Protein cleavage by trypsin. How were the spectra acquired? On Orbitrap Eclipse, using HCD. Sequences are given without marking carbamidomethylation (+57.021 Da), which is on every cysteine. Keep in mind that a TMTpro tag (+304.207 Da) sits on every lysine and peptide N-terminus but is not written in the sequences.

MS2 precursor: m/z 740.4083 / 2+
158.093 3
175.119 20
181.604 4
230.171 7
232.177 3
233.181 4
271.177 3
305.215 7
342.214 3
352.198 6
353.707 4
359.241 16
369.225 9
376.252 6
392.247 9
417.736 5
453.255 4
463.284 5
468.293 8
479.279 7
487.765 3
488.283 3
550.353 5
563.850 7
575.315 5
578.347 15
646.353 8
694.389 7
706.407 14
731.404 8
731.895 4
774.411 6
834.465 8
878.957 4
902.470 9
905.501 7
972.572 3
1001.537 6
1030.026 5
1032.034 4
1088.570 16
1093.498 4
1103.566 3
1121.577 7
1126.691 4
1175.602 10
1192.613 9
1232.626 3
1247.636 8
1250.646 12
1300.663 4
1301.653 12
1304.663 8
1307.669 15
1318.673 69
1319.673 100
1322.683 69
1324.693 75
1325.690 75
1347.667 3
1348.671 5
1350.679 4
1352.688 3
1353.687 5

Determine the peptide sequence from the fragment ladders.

The 2+ precursor ion, m/z 740.4083, has neutral mass 1478.802 Da.

y series from the C-terminal end, starting value H2O + H+ (19.018):
y1 175.119: +156.101 = R
y3 359.241: +184.122 = a gap that may be A + L/I (this step gives no order)
y4 488.283: +129.042 = E
y5 575.315: +87.032 = S
y6 646.353: +71.038 = A
y7 774.411: +128.058 = Q
y8 902.470: +128.059 = Q
y9 1001.537: +99.067 = V
y10 1088.570: +87.033 = S
The last y ion falls 391.24 short of MH+, which corresponds to S with the terminal +304.21

b ions, from the N-terminus, starting at a proton (1.007):
b1 392.247: +391.240 = S with the terminal +304.21
b2 479.279: +87.032 = S
b3 578.347: +99.068 = V
b4 706.407: +128.060 = Q
b5 834.465: +128.058 = Q
b6 905.501: +71.036 = A
b8 1121.577: +216.076 = a gap that may be D + T, or E + S (this step gives no order)
b9 1192.613: +71.036 = A
Step from the last b ion to MH+ less water: 269.19 = a gap that may be L/I + R (this step gives no order)

Given the precursor mass, the b ion at 1192.613 and the y ion at 175.119 break bonds that are 113.08 apart: L/I

Result: SSVQQASEAIR, 1478.801 Da (calculated). The mass differences alone cannot distinguish L from I.

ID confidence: 0.99
Assignments: 158.093 = y1-NH3; 175.119 = y1; 271.177 = y2-NH3; 305.215 = cleaved tag; 342.214 = y3-NH3; 359.241 = y3; 392.247 = b1; 479.279 = b2; 488.283 = y4; 550.353 = a3; 575.315 = y5; 578.347 = b3; 646.353 = y6; 706.407 = b4; 731.404 = precursor-H2O^2+; 731.895 = precursor-NH3^2+; 774.411 = y7; 834.465 = b5; 902.470 = y8; 905.501 = b6; 1001.537 = y9; 1088.570 = y10; 1103.566 = b8-H2O; 1121.577 = b8; 1192.613 = b9